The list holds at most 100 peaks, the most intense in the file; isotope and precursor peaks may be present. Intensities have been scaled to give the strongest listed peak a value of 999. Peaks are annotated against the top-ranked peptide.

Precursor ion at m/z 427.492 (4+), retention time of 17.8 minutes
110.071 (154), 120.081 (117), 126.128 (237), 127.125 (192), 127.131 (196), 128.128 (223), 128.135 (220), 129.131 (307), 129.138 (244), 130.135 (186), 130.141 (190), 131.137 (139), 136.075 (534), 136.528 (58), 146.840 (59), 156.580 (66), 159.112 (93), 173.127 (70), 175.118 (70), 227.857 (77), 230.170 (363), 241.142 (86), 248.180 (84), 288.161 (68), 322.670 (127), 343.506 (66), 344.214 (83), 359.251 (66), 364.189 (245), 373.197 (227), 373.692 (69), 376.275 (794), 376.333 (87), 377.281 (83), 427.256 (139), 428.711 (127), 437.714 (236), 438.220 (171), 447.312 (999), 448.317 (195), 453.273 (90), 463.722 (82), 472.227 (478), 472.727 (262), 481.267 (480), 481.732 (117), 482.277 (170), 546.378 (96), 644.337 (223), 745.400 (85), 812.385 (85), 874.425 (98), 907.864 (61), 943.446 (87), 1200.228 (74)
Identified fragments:
376.275 → y1
447.312 → y2
546.378 → y3
344.214 → b1
481.267 → b2
241.142 → b2(2+)
644.337 → b3
322.670 → b3(2+)
373.197 → b4(2+)
874.425 → b5
437.714 → b5(2+)
359.251 → y1-NH3
364.189 → b4-H2O(2+)
943.446 → b6-H2O
472.227 → b6-H2O(2+)
453.273 → a2
110.071 → H immonium
136.075 → Y immonium
230.170 → intact tag
126.128 → reporter ion
127.125 → reporter ion
127.131 → reporter ion
128.128 → reporter ion
128.135 → reporter ion
129.131 → reporter ion
129.138 → reporter ion
130.135 → reporter ion
130.141 → reporter ion
131.137 → reporter ion
377.281 → y1 M+1
438.220 → b5(2+) M+1
448.317 → y2 M+1
472.727 → b6-H2O(2+) M+1
Best hit: [TMT6plex]-NHYTESISVAK[TMT6plex] (99%)
Chemical formula: C70[13C]8H125N17[15N]2O23
Calculated monoisotopic mass: 1705.9405 Da
Bond coverage: 8 of 10
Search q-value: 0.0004
Protein match: Sialidase-1 (NEU1, Q99519)
Organism: Homo sapiens
Observed mass: 1705.939 Da
Order not fixed by the main ion series: S6-S8

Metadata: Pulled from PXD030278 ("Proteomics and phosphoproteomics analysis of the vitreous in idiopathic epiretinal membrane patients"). Taxonomy: Homo sapiens. Conditions of this sample: material: vitreous humor. Protein cleavage by trypsin. Fragment spectra were generated by HCD and measured on Orbitrap Exploris 480.